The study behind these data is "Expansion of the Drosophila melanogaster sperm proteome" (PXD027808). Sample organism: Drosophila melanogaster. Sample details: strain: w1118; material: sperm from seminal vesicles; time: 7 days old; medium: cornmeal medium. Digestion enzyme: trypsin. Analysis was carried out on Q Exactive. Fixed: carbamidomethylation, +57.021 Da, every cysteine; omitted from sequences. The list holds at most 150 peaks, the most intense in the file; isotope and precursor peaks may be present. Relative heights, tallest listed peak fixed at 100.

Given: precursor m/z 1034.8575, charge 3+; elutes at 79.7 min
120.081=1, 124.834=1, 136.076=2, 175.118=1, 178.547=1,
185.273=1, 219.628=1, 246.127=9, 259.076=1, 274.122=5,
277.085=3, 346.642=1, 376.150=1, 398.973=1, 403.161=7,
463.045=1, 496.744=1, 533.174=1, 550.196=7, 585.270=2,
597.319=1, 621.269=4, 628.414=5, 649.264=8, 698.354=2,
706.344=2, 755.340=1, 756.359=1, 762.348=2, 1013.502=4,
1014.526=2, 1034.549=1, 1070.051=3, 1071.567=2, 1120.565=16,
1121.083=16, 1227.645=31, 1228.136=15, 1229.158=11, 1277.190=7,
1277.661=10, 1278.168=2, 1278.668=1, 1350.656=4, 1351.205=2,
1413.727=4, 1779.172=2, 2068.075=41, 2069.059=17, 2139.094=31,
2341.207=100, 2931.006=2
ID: CLEM[Oxidation]VITTAPEIVTDESRPNSDLLLNR
Confidence: fairly high, 90%
Modified residues: oxidation on M4
Calculated mass: 3101.5373 Da
Precursor error: +4.3 ppm
Bonds covered: 11 of 26
Protein's organism: Drosophila melanogaster
Precursor neutral mass: 3101.551 Da
Fragment assignments: y21 (2341.207), y18 (2068.075), y19 (2139.094), y22(2+) (1227.645), y20(2+) (1120.565), y22(2+) iso1 (1228.136), a2 (246.127), b5 (649.264), y23(2+) (1277.190), b4 (550.196), b3 (403.161), y5 (628.414), b2 (274.122), a5 (621.269), y12 (1413.727), int(EM[Oxidation]) (277.085), y19(2+) (1070.051), b5-CH4SO (585.270), y12-H2O(2+) (698.354), b6 (762.348), int(EM[Oxidation]-H2O) (259.076), y13-NH3(2+) (756.359), y1 (175.118), int(EM[Oxidation]V) (376.150)